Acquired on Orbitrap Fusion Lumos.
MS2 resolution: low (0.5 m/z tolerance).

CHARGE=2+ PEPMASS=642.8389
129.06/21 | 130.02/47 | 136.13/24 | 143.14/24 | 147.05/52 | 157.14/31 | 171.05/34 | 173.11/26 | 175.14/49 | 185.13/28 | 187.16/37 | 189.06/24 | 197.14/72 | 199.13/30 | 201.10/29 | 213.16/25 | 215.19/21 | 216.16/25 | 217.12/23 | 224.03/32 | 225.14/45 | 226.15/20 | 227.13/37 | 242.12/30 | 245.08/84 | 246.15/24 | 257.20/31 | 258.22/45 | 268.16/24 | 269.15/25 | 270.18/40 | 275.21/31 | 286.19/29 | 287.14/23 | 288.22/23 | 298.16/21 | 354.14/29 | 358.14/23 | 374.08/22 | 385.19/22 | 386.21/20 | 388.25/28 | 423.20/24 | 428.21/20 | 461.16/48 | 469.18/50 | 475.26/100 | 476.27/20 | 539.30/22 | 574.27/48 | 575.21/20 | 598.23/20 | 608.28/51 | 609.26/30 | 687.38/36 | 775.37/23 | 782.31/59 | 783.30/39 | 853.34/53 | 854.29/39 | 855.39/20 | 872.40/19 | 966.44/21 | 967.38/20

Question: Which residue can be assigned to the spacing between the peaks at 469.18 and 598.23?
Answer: The peaks are 129.05 apart, matching glutamate (E) with residue mass 129.04.

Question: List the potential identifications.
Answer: (-17.03)-QLEDELVSLQK [high, 99%]

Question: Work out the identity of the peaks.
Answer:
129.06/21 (y1-H2O) | 130.02/47 (none) | 136.13/24 (none) | 143.14/24 (none) | 147.05/52 (y1) | 157.14/31 (none) | 171.05/34 (none) | 173.11/26 (none) | 175.14/49 (none) | 185.13/28 (none) | 187.16/37 (none) | 189.06/24 (none) | 197.14/72 (a2) | 199.13/30 (none) | 201.10/29 (none) | 213.16/25 (none) | 215.19/21 (none) | 216.16/25 (none) | 217.12/23 (none) | 224.03/32 (none) | 225.14/45 (b2) | 226.15/20 (none) | 227.13/37 (none) | 242.12/30 (none) | 245.08/84 (none) | 246.15/24 (none) | 257.20/31 (y2-H2O) | 258.22/45 (none) | 268.16/24 (none) | 269.15/25 (none) | 270.18/40 (none) | 275.21/31 (y2) | 286.19/29 (none) | 287.14/23 (none) | 288.22/23 (none) | 298.16/21 (none) | 354.14/29 (b3) | 358.14/23 (none) | 374.08/22 (none) | 385.19/22 (none) | 386.21/20 (none) | 388.25/28 (y3) | 423.20/24 (none) | 428.21/20 (none) | 461.16/48 (none) | 469.18/50 (b4) | 475.26/100 (y4) | 476.27/20 (y4 isotope) | 539.30/22 (none) | 574.27/48 (y5) | 575.21/20 (y5 isotope) | 598.23/20 (b5) | 608.28/51 (none) | 609.26/30 (none) | 687.38/36 (y6) | 775.37/23 (none) | 782.31/59 (none) | 783.30/39 (none) | 853.34/53 (none) | 854.29/39 (none) | 855.39/20 (none) | 872.40/19 (none) | 966.44/21 (none) | 967.38/20 (none)

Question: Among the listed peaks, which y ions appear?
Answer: y1, y2, y3, y4, y5 and y6.

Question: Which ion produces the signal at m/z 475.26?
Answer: The signal at m/z 475.26 corresponds to y4, namely the last 4 residues (SLQK), charge 1+.

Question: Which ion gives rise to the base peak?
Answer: At m/z 475.26: y4, corresponding to the last 4 residues (SLQK), charge 1+.

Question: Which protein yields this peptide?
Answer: Tropomyosin alpha-1 chain (Tpm1, P58771), residues 38 to 48.